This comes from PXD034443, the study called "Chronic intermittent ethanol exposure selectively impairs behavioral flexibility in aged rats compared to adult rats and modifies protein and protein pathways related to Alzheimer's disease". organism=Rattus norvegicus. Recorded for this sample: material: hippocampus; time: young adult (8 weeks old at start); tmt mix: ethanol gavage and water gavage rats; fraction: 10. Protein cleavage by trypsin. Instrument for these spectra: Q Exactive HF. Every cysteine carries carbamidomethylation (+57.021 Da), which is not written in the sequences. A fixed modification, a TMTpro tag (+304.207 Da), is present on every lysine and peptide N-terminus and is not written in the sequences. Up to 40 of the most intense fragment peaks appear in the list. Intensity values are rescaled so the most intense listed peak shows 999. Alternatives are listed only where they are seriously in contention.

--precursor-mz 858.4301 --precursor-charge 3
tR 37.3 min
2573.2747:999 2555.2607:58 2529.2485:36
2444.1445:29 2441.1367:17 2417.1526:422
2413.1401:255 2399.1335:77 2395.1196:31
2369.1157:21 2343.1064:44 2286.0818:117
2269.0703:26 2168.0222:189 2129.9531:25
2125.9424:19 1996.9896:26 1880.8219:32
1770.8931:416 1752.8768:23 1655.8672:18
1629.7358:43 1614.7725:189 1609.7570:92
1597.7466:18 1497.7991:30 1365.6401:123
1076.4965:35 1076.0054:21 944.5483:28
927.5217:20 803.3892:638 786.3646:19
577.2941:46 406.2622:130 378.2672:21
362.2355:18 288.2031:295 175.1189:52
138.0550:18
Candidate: TPPSTRPAAANESADPESSDLR
Est. probability: 90%
Modified residues: only the fixed ones; Molecular formula: C100[13C]7H174N30[15N]2O41; Theoretical neutral mass: 2572.2690 Da; Error: -0.2 ppm; Matched intensity: 67%; Bond coverage: 8 of 21; Residues the ladder does not order: P2-R6, P7-E12, S13-A14, P16-E17, S18-D20
Peak assignments:
- y1+, 175.1189
- y2+, 288.2031
- y5+, 577.2941
- y7+, 803.3892
- y16+, 1629.7358
- y21+, 2168.0222
- b1+, 406.2622
- b6+, 944.5483
- b12+, 1497.7991
- b14+, 1655.8672
- b15+, 1770.8931
- b17+, 1996.9896
- b20+, 2286.0818
- y7-NH3+, 786.3646
- y21-NH3++, 1076.0054
- b6-NH3+, 927.5217
- b15-H2O+, 1752.8768
- b20-NH3+, 2269.0703
- a1+, 378.2672
- precursor+, 2573.2747